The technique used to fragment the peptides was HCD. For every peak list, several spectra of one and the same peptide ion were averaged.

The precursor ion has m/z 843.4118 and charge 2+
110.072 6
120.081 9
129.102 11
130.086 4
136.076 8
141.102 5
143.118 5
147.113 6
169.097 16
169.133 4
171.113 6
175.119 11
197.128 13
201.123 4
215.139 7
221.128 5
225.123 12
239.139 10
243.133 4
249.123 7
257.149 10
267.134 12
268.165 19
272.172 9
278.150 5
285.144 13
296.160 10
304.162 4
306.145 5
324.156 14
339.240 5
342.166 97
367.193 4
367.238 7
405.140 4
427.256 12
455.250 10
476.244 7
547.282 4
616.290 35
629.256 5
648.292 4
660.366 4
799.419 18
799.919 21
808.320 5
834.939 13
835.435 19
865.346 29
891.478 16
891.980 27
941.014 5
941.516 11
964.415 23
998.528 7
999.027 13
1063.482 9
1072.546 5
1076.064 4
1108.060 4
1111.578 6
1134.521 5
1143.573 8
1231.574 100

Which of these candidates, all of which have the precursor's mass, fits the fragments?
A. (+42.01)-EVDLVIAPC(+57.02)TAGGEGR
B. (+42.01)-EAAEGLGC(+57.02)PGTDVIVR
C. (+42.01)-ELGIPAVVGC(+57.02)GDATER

Select C ((+42.01)-ELGIPAVVGC(+57.02)GDATER).

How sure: almost certain, 99%
Assignments: y12 (1231.574), b3 (342.166), y12++ (616.290), y8 (865.346), y9 (964.415), internal-GIP (268.165), internal-PA (169.097), b3-H2O (324.156), b2 (285.144), b2-H2O (267.134), a4 (427.256), y1 (175.119), b4 (455.250), a2 (257.149), y10 (1063.482), y4 (476.244), internal-PAVV (367.238), internal-LG (171.113), y11 (1134.521), y7 (808.320), internal-LG-CO (143.118), internal-PA-CO (141.102), y6 (648.292), y2 (304.162)